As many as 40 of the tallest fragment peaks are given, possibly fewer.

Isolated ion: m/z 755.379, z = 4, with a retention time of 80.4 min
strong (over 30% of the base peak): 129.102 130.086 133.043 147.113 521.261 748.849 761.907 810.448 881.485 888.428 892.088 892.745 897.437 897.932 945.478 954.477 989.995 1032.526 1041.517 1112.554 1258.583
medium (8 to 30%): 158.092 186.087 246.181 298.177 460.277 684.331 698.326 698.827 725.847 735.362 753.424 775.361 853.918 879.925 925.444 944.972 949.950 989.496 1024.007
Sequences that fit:
* [+57.0215]-GADVNRMTALGDHTPLSLAC[+57.0215]AGGHVDVVK | 50%
* another sequence or form | 50%
Neutral mass: 3017.487 Da
Peaks accounted for:
y1-H2O: 129.102
y1-NH3: 130.086
C(cam) immonium: 133.043
y1: 147.113
a2: 158.092
b2: 186.087
y2: 246.181
int(PLS): 298.177
y4: 460.277
y10++: 521.261
b13++: 698.326
b13++ isotope: 698.827
b14++: 748.849
y7: 753.424
y15++: 761.907
y8: 810.448
b16++: 853.918
y9: 881.485
b17-H2O++: 888.428
b26+++: 892.088
b17++: 897.437
b17++ isotope: 897.932
b18-H2O++: 944.972
b18-H2O++ isotope: 945.478
b19++: 989.496
b19++ isotope: 989.995
y10: 1041.517
y11: 1112.554
b12: 1258.583

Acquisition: The origin of the sample is Trichoplusia ni. The sample: strain: High Five cells; material: purified recombinant human UBR4/KCMF1/CALM1 complex with copurified insect proteins; extract: HisTrap affinity and size-exclusion purification. Proteolysis: trypsin. The instrument was Orbitrap Exploris 480, and the fragmentation method was HCD.